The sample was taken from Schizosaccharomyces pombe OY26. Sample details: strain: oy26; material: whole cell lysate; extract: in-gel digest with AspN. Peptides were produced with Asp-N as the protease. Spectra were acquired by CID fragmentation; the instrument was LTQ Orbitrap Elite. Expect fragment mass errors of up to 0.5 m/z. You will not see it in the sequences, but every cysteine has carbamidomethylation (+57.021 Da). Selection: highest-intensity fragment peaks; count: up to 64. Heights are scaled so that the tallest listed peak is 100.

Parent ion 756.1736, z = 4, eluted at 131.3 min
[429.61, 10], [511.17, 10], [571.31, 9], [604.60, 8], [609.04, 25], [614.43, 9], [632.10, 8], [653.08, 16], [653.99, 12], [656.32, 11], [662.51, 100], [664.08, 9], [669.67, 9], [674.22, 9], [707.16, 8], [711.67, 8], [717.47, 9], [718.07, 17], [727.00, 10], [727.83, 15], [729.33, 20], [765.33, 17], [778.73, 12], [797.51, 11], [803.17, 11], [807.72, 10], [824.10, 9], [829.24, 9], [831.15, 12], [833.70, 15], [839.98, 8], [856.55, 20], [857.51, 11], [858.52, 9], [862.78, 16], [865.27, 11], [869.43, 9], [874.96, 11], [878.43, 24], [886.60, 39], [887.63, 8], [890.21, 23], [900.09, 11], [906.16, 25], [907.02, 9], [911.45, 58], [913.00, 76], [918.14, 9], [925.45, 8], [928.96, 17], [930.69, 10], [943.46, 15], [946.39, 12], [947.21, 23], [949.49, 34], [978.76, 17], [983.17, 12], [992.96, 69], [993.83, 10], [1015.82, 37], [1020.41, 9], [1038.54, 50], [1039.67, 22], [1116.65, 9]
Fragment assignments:
729.33,y8
1038.54,y11
913.00,b17(2+)
992.96,b18(2+)
662.51,b18(3+)
911.45,b25(3+)
949.49,b27(3+)
1039.67,y11 M+1
Rank 1: DKAVATRKLSEIVLDALCPVLPELVGGSA
Reliability: 0.90
Formula: C133H229N35O42S; Monoisotopic mass: 3020.6580 Da; Precursor error: +2.4 ppm; Explained intensity: 37%; Protein: Probable transketolase (SPBC2G5.05, Q9URM2); Residues: 357-385; Protein's organism: Schizosaccharomyces pombe; Observed mass: 3020.665 Da; Order not fixed by the main ion series: D1-L17, P19-L21, P22-V25, S28-A29